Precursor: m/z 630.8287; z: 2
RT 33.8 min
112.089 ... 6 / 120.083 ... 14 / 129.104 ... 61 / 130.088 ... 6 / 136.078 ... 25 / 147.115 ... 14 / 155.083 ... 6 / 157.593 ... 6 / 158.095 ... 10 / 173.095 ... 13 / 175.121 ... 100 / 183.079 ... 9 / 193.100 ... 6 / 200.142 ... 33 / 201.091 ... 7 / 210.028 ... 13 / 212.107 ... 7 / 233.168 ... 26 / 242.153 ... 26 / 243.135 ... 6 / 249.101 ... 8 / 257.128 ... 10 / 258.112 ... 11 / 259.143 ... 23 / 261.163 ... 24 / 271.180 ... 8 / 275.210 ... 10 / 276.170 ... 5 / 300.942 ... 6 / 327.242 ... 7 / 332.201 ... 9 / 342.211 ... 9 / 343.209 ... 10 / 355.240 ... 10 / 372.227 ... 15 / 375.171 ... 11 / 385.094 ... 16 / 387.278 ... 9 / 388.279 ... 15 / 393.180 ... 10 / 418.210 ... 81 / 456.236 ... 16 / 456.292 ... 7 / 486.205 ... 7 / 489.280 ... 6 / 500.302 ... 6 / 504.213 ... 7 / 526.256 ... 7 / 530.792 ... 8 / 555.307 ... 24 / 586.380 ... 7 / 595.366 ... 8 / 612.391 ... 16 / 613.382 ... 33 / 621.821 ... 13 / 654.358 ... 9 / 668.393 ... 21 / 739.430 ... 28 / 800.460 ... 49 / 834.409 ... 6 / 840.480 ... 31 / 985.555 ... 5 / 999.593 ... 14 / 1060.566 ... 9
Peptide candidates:
1. EAGYTAIVSH(+57.02)R, medium
Assigned peaks: 112.089 -> imm(R-NH3), 136.078 -> imm(Y), 158.095 -> y1-NH3, 173.095 -> a2, 175.121 -> y1, 183.079 -> b2-H2O, 201.091 -> b2, 258.112 -> b3, 393.180 -> int(AGYT), 456.236 -> y3, 504.213 -> b5-H2O, 530.792 -> y9++, 555.307 -> y4, 621.821 -> precursor-H2O++, 668.393 -> y5, 739.430 -> y6, 840.480 -> y7, 1060.566 -> y9

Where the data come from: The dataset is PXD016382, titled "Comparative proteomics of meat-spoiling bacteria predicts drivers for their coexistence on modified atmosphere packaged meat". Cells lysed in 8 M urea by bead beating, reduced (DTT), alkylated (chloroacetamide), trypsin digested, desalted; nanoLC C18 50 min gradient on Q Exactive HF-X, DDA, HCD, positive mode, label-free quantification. Experimental condition: material: bacterial cells; medium: meat simulation medium; time: exponential growth phase. The proteins were cleaved with trypsin. Instrument = Q Exactive HF-X; fragmentation = HCD.